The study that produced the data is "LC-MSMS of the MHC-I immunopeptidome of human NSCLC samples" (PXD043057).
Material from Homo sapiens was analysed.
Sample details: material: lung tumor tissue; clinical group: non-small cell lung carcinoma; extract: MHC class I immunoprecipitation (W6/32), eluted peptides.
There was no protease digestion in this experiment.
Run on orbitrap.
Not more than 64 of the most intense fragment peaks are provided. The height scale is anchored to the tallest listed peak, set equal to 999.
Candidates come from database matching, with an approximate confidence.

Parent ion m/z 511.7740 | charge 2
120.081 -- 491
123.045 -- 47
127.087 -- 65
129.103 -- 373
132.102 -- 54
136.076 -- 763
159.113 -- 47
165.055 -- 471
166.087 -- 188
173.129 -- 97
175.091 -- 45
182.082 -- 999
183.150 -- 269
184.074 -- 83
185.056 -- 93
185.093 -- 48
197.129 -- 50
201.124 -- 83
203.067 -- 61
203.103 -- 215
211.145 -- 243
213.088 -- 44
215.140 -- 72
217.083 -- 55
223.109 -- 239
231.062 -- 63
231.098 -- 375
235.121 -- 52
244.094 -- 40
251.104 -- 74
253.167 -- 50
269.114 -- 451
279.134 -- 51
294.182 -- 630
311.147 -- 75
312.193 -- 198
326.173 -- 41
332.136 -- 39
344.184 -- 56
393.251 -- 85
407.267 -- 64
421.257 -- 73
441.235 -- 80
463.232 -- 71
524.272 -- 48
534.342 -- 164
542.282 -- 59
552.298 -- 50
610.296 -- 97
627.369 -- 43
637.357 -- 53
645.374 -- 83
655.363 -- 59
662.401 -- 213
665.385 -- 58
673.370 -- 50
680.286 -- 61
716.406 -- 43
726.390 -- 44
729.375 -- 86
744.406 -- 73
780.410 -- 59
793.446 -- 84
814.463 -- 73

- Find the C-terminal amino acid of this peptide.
  Tyrosine, Y.

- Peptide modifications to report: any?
  Nope.

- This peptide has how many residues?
  It has 9 residues.

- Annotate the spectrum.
  182.082 -> y1 | 269.114 -> y2 | 231.098 -> b2 | 344.184 -> b3 | 441.235 -> b4 | 655.363 -> b6 | 251.104 -> y2-H2O | 213.088 -> b2-H2O | 326.173 -> b3-H2O | 637.357 -> b6-H2O | 203.103 -> a2 | 627.369 -> a6 | 294.182 -> internal PLT-H2O | 312.193 -> internal PLT | 136.076 -> imm Y

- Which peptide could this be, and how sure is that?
  * TELPLTVSY 99%

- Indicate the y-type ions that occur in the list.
  y1 and y2.